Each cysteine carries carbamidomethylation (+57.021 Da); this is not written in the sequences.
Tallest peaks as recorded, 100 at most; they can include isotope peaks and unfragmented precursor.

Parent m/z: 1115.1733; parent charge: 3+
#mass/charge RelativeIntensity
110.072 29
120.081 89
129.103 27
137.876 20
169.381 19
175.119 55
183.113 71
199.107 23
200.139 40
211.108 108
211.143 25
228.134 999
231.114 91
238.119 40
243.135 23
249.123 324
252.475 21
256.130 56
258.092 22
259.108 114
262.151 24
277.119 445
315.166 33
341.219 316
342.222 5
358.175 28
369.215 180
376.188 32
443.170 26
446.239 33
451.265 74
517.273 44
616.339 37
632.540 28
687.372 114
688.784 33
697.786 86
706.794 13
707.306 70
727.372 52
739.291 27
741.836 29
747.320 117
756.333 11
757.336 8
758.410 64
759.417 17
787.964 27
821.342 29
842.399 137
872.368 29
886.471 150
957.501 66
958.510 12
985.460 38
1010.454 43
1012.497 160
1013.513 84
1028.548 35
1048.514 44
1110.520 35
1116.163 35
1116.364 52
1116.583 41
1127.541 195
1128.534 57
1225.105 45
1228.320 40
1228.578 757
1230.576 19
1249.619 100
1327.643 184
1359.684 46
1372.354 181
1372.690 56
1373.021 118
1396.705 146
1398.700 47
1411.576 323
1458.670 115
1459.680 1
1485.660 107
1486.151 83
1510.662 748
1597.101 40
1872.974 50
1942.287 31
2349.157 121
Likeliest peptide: EFVPCGQWMHIDATNVMVTN(deam)GIDFEYLR
Conf.: fairly confident
Modified residues: deamidation on N20
Backbone bonds with an ion: 11 of 27
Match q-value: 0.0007
From protein: Cytosol aminopeptidase (S-Lap1, Q9VSM6)
Stretches of unproven order: E1-F2, P4-V16, G21-I22, F24-E25, Y26-L27
Marked peaks:
110.072 → immonium H
120.081 → immonium F
175.119 → y1
249.123 → a2
259.108 → b2-H2O
277.119 → b2
315.166 → int TNV
358.175 → b3-H2O
376.188 → b3
443.170 → int PCGQ
451.265 → y3
727.372 → y5
842.399 → y6
1012.497 → y8
1110.520 → y9-NH3
1127.541 → y9
1228.578 → y10
1327.643 → y11
1458.670 → y12
1459.680 → y12 isotope

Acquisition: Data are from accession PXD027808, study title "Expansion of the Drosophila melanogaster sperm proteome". Species of origin: Drosophila melanogaster. Sample conditions: strain: w1118; material: sperm from seminal vesicles; time: 7 days old; medium: cornmeal medium. The proteins had been digested by trypsin. Run on Q Exactive.